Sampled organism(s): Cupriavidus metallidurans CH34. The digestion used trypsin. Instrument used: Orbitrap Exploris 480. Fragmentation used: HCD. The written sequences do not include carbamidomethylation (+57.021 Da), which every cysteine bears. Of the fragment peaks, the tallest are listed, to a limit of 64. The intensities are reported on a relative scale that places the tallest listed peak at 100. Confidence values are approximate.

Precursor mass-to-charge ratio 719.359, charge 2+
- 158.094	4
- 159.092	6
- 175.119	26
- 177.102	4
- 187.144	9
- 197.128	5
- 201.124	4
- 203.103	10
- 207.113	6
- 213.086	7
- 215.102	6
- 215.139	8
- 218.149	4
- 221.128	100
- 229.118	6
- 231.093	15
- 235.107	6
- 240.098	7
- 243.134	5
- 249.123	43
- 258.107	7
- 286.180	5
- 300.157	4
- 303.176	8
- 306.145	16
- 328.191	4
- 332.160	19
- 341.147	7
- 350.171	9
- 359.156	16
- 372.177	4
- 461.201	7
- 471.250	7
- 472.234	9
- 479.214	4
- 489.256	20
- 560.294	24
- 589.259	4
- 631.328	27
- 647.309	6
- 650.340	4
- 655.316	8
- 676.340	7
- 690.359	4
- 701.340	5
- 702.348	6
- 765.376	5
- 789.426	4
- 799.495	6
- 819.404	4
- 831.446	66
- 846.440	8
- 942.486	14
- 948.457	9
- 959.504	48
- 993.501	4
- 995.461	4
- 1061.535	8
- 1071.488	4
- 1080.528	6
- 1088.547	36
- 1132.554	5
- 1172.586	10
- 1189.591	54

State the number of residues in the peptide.
12 residues in total.

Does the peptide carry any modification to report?
No modifications to list.

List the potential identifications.
TFTEQLSAAWQR (confidence 99%)

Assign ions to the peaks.
y1: 175.12
y2: 303.18
y3: 489.26
y4: 560.29
y5: 631.33
y7: 831.45
y8: 959.50
y9: 1088.55
y10: 1189.59
b2: 249.12
b3: 350.17
b4: 479.21
y1-NH3: 158.09
y3-NH3: 472.23
y6-NH3: 701.34
y8-NH3: 942.49
y8-H2O 2+: 471.25
b3-H2O: 332.16
b4-H2O: 461.20
b5-H2O: 589.26
b6-H2O: 702.35
a2: 221.13
internal-LS: 201.12
internal-EQ-H2O: 240.10
internal-EQ: 258.11
internal-TEQ-H2O: 341.15
internal-TEQ: 359.16
immonium W: 159.09

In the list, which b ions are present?
b2, b3 and b4.

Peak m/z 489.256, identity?
The peak at m/z 489.256 belongs to y3, i.e. the last 3 residues (WQR), charge 1+.

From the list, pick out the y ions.
y1, y2, y3, y4, y5, y7, y8, y9 and y10.